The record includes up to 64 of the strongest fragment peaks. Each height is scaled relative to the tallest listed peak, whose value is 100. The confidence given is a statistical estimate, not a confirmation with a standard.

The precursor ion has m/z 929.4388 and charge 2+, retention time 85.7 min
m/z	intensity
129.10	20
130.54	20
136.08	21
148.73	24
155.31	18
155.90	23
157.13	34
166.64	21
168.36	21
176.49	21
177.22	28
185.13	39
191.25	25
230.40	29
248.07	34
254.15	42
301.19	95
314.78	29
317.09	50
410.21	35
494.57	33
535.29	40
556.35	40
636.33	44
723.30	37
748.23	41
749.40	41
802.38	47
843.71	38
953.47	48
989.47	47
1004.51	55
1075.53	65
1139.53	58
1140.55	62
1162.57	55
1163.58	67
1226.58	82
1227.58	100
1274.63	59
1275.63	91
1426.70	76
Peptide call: ALSC[+57.0215]SLSADGM[+15.9949]LTFSGPK (confidence 0.99)
PTMs: carbamidomethylation on C4 and oxidation on M11
Chemical formula: C78H128N20O28S2
Calculated mass: 1856.8648 Da
Precursor mass error: -1.0 ppm
Bond coverage: 9 of 17
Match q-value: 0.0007
Protein match: Alpha-crystallin A chain (Cryaa, P24622)
Species: Mus musculus
Neutral mass: 1856.863 Da
Order taken from the database: A1-L2, S3-C4, S5-L6, A8-D9, G10-M11, F14-S15, G16-K18
Fragment ions: 129.10: y1-H2O, 157.13: a2, 185.13: b2, 254.15: b3-H2O, 301.19: y3, 535.29: y5, 636.33: y6, 749.40: y7, 953.47: y9, 1004.51: y10-CH4SO, 1139.53: y11, 1162.57: y12-CH4SO, 1163.58: y12-CH4SO M+1, 1226.58: y12, 1227.58: y12 M+1, 1426.70: y14

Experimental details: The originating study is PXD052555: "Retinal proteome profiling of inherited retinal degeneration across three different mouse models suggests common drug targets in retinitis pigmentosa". Taxonomy: Mus musculus. The sample: material: retina; genotype: Pde6b rd10 homozygous; health: retinitis pigmentosa model; time: postnatal day 38; setting: dark rearing to postnatal day 28, then cyclic light rearing for 9 days; sex: male. Proteins were digested with trypsin. The measurements used Q Exactive as the mass spectrometer and HCD for fragmentation.